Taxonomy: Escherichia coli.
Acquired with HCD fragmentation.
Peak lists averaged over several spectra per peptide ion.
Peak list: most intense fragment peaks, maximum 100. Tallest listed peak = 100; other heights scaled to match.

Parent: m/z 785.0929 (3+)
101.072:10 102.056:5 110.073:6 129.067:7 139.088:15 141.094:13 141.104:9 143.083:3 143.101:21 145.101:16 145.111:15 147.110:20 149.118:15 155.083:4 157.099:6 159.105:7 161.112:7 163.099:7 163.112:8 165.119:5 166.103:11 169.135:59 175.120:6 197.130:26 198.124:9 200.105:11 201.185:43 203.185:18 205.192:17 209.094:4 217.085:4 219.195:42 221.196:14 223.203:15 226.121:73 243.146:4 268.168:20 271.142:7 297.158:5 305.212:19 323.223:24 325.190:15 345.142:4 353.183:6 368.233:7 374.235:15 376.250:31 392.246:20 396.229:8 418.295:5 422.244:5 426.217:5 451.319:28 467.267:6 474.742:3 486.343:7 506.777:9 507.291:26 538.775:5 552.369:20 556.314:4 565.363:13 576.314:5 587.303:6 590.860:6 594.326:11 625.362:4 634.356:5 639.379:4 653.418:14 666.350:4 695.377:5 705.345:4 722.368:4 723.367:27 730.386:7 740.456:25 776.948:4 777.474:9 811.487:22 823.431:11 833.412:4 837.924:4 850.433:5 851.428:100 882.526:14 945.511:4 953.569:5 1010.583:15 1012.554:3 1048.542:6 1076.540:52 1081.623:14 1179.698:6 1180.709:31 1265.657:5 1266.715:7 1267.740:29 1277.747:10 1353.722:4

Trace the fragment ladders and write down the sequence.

Precursor: m/z 785.0929; charge: 3+; neutral mass: 2352.257 Da.

y ladder, read from the C-terminal end, beginning with water plus a proton (19.018):
y1 451.319: +432.301 = K(+304.21)
y2 552.369: +101.050 = T
y3 653.418: +101.049 = T
y4 740.456: +87.038 = S
y5 811.487: +71.031 = A
y6 882.526: +71.039 = A
y7 953.569: +71.043 = A
y8 1010.583: +57.014 = G
y9 1081.623: +71.040 = A
y11 1277.747: +196.124 = perhaps P + V (order unknown)
Mass difference, last y ion to MH+: 1075.52 = residues left unassigned

Reading the b ions from the N-terminus, with a proton (1.007) as the start:
b1 376.250: +375.243 = A with the terminal +304.21
b2 507.291: +131.041 = M
b3 594.326: +87.035 = S
b4 723.367: +129.041 = E
b5 851.428: +128.061 = Q
b7 1076.540: +225.112 = perhaps P + Q (order unknown)

So far the sequence reads [iTRAQ8plex]-AMSEQ[gap 225.112][gap 196.124]AGAAASTTK[iTRAQ8plex], with masses in place of the unread parts.

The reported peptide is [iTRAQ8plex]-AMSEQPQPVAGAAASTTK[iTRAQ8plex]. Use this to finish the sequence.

- PQ: calculated 225.111, observed 225.112
- PV: calculated 196.121, observed 196.124
Whole peptide: calculated 2352.257 Da, measured 2352.257.

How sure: high
Peak assignments: 451.32 y1, 552.37 y2, 653.42 y3, 740.46 y4, 811.49 y5, 882.53 y6, 953.57 y7, 1010.58 y8, 1081.62 y9, 1277.75 y11, 639.38 y11^2+, 376.25 b1, 507.29 b2, 594.33 b3, 723.37 b4, 851.43 b5, 1076.54 b7, 576.31 b3-H2O, 833.41 b5-H2O, 695.38 a4, 823.43 a5, 1048.54 a7, 200.11 internal AGA, 268.17 internal PVA, 271.14 internal AGAA, 325.19 internal QPV, 345.14 internal SEQ, 396.23 internal QPVA, 422.24 internal PQPV, 467.27 internal PVAGAA, 101.07 immonium Q, 102.06 immonium E, 305.21 whole tag